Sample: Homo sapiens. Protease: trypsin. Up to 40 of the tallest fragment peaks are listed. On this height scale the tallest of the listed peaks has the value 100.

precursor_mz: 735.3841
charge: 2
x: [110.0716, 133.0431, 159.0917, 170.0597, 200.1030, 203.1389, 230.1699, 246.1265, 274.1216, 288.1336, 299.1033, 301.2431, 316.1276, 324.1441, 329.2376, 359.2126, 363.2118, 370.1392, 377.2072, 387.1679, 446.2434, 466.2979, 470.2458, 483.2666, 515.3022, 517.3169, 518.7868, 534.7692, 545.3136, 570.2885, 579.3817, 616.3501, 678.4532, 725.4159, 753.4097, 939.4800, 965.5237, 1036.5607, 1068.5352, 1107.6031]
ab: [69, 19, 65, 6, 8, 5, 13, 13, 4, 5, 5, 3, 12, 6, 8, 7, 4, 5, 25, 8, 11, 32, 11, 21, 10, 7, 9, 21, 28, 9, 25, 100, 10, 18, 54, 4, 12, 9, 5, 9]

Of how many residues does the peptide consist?
Length: 11 residues.

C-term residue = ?
Alanine (A)

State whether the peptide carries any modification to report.
Modified: yes (a TMT 6/10/11-plex tag on the N-terminus).

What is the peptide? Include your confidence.
[TMT6plex]-ESVAHWEAQIA
Certainty: 0.99

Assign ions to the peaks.
- 203.1389: y2
- 359.2126: b1
- 446.2434: b2
- 545.3136: b3
- 616.3501: b4
- 753.4097: b5
- 377.2072: b5^2+
- 939.4800: b6
- 470.2458: b6^2+
- 1068.5352: b7
- 534.7692: b7^2+
- 570.2885: b8^2+
- 517.3169: a3
- 725.4159: a5
- 200.1030: internal-AQ
- 288.1336: internal-WE-CO
- 316.1276: internal-WE
- 324.1441: internal-HW
- 387.1679: internal-WEA
- 110.0716: Imm-H
- 159.0917: Imm-W
- 230.1699: tag ion